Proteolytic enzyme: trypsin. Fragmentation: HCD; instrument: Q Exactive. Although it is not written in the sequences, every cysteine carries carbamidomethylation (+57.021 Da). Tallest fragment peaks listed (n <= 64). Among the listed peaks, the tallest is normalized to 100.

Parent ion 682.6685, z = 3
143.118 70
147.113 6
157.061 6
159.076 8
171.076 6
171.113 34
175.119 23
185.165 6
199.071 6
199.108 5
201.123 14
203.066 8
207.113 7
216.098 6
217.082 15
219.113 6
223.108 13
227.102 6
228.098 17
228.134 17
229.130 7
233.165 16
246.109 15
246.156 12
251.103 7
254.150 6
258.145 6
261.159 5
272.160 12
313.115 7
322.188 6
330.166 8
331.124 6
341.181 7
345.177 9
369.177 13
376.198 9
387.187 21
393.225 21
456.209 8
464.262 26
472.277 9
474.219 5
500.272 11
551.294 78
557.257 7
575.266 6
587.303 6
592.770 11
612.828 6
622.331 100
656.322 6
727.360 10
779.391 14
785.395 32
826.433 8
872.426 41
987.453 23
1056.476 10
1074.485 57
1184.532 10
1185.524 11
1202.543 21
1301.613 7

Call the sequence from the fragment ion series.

Precursor at m/z 682.6685 and 3+, hence neutral mass 2044.984 Da.

y ladder, read from the C-terminal end, beginning with water plus a proton (19.018):
y1 175.119: +156.101 = R
y2 246.156: +71.037 = A
y3 393.225: +147.069 = F
y4 464.262: +71.037 = A
y5 551.294: +87.032 = S
y6 622.331: +71.037 = A
y7 785.395: +163.064 = Y
y8 872.426: +87.031 = S
y9 987.453: +115.027 = D
y10 1074.485: +87.032 = S
y11 1202.543: +128.058 = Q
y12 1301.613: +99.070 = V
The whole peptide (MH+) lies 744.38 above the last y ion, matching a gap that this step does not resolve

With a proton (1.007) as the starting point, the b ladder from the N-terminus reads:
b2 171.113: +170.106 = a gap that fits A + V, or G + L/I (order open)
b3 272.160: +101.047 = T
b4 387.187: +115.027 = D
b5 500.272: +113.085 = L/I
b6 587.303: +87.031 = S

Across the two ladders, b 587.303 to the complement of y 1301.613: 158.08 = a gap that fits A + S, or G + T (order open)

Together the steps give <gap 170.106>TDLS<gap 158.08>VQSDSYASAFAR, with each open stretch written as its mass. L = Leu or Ile.

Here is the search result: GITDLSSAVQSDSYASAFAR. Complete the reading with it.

GI weighs 170.106, for the gap of 170.106.
SA weighs 158.069, for the gap of 158.08.
Total: 2044.970 Da calculated, 2044.984 Da from the precursor.

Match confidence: confident
Annotation:
143.12: a2
159.08: int(SA)
171.11: b2
175.12: y1
199.07: int(TD-H2O)
201.12: int(LS)
203.07: int(SD)
216.10: int(QS)
217.08: int(TD)
219.11: int(AF)
223.11: int(SY-CO)
228.10: int(SSA-H2O)
228.13: int(VQ)
229.13: y2-NH3
246.11: int(SSA)
246.16: y2
251.10: int(SY)
254.15: b3-H2O
258.15: int(SAV)
272.16: b3
313.12: int(QSD-H2O)
330.17: int(ITD)
331.12: int(QSD)
345.18: int(SSAV)
369.18: b4-H2O
376.20: y3-NH3
387.19: b4
393.23: y3
464.26: y4
472.28: a5
500.27: b5
551.29: y5
587.30: b6
592.77: y11-H2O^2
622.33: y6
656.32: b7-H2O
727.36: b8-H2O
785.40: y7
826.43: b9-H2O
872.43: y8
987.45: y9
1056.48: y10-H2O
1074.49: y10
1184.53: y11-H2O
1185.52: y11-NH3
1202.54: y11
1301.61: y12